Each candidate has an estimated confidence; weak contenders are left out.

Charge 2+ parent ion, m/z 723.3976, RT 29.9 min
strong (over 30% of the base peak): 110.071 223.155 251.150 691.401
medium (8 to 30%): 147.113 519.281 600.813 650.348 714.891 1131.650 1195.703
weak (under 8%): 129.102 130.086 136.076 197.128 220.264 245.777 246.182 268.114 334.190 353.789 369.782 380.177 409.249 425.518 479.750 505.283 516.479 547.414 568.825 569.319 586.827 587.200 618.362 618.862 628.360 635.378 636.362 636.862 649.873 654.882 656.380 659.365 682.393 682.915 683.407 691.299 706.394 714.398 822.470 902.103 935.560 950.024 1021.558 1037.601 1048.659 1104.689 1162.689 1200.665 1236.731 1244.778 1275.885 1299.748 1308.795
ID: HLM(ox)LLRQEYVK
Conf.: secure, 98%
Alternative assignments: none in contention
Chemical formula: C65H108N18O17S
Intensity explained: 65%
Protein: Rabankyrin-5 (ANKFY1, Q9P2R3)
Order taken from the database: H1-L2, M3-E8
Peak annotations: 110.071 immonium H | 129.102 y1-H2O | 130.086 y1-NH3 | 136.076 immonium Y | 147.113 y1 | 223.155 a2 | 246.182 y2 | 251.150 b2 | 334.190 b3-CH4SO | 380.177 b3-H2O | 409.249 y3 | 519.281 b8(2+) | 600.813 b9(2+) | 650.348 b10(2+) | 691.401 precursor-CH4SO(2+) | 714.398 precursor-H2O(2+) | 714.891 precursor-NH3(2+) | 1131.650 y9-CH4SO

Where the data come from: Species: Homo sapiens. Proteolysis was carried out with trypsin. Ions fragmented via HCD.